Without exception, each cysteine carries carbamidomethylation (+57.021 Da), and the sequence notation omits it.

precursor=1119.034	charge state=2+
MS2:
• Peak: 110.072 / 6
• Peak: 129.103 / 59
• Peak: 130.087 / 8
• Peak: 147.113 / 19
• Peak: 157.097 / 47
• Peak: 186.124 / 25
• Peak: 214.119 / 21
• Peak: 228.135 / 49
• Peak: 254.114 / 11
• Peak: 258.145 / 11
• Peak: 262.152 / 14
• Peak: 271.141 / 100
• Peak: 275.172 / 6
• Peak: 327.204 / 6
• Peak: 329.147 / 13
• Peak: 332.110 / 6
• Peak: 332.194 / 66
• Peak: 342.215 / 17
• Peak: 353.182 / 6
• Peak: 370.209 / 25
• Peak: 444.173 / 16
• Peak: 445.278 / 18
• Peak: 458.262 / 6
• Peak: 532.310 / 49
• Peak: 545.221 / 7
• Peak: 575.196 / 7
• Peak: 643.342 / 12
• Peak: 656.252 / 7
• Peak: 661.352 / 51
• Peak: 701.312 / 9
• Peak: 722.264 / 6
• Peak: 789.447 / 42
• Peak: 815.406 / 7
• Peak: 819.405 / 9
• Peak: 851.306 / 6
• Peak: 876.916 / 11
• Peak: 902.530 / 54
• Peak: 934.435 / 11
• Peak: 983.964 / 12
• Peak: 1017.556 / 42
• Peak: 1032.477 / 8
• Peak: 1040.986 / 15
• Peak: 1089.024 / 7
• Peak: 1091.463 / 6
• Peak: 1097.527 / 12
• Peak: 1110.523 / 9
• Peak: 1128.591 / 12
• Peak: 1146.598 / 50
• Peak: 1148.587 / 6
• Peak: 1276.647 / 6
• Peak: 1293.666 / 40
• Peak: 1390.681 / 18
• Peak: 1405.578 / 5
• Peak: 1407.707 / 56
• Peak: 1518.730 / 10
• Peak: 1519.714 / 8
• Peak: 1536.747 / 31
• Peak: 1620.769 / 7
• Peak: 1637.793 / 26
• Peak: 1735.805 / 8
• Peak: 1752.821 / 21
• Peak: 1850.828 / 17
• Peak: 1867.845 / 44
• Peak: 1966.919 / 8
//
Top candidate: (ac)-IN(deam)VDDTENFEDLKESIGQK
Confidence in the match: 0.60
Runners-up: (ac)-INVDDTENFEDLKESIGQK as its M+1 isotope, 0.30
Deamidation and a 13C precursor both add about 1 Da.
Assignments under the best match: y1-H2O = 129.10, y1-NH3 = 130.09, y1 = 147.11, y2-NH3 = 258.15, y2 = 275.17, int DDT = 332.11, y3 = 332.19, y4 = 445.28, int LKES = 458.26, y5 = 532.31, y6-H2O = 643.34, y6 = 661.35, y7 = 789.45, y14++ = 819.41, y15++ = 876.92, y8 = 902.53, y16++ = 934.44, y17++ = 983.96, y9 = 1017.56, y18-H2O++ = 1032.48, b9 = 1091.46, precursor-NH3++ = 1110.52, y10-H2O = 1128.59, y10 = 1146.60, y11-NH3 = 1276.65, y11 = 1293.67, y12-NH3 = 1390.68, y12 = 1407.71, y13-H2O = 1518.73, y13-NH3 = 1519.71, y13 = 1536.75, y14-NH3 = 1620.77, y14 = 1637.79, y15-NH3 = 1735.81, y15 = 1752.82, y16-NH3 = 1850.83, y16 = 1867.85, y17 = 1966.92

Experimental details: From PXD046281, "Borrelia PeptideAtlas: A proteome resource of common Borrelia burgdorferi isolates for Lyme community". The specimen is from Borreliella burgdorferi.